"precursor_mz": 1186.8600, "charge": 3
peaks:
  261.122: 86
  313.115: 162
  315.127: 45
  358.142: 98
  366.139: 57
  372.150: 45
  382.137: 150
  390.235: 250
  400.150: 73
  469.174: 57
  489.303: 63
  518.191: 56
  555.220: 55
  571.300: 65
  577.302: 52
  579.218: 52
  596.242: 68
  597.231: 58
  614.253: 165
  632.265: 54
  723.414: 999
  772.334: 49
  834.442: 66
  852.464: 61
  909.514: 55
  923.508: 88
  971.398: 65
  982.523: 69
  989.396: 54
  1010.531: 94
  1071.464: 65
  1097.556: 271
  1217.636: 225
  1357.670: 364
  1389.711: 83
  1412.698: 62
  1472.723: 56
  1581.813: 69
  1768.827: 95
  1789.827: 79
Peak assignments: 261.122 [internal-PY], 313.115 [b4-17], 358.142 [internal-PME], 390.235 [y4], 400.150 [b5-17], 489.303 [y5], 614.253 [b7-18], 632.265 [b7], 723.414 [y7], 834.442 [y8-18], 852.464 [y8], 923.508 [y9], 971.398 [b10-18], 989.396 [b10], 1010.531 [y10], 1097.556 [y11], 1357.670 [y13], 1472.723 [y14]
Top hit: QGSGSSQPMEVQEGYGFGSGDDPYSSAEPHVSGVK at M+1
Match probability: 90%
Mods: none
Protein: Transcription intermediary factor 1-beta (TRIM28, Q13263)
Location: 435-469
Protein's organism: Homo sapiens
Neutral mass: 3557.558 Da (M+1 peak)

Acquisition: Taxon: Homo sapiens. Sample details: material: colon mucosa biopsy (sigmoid); clinical group: healthy control; method: nanoLC C18, Q Exactive Plus, positive DDA, label-free. The enzyme used for digestion was trypsin. Fragmentation method: HCD.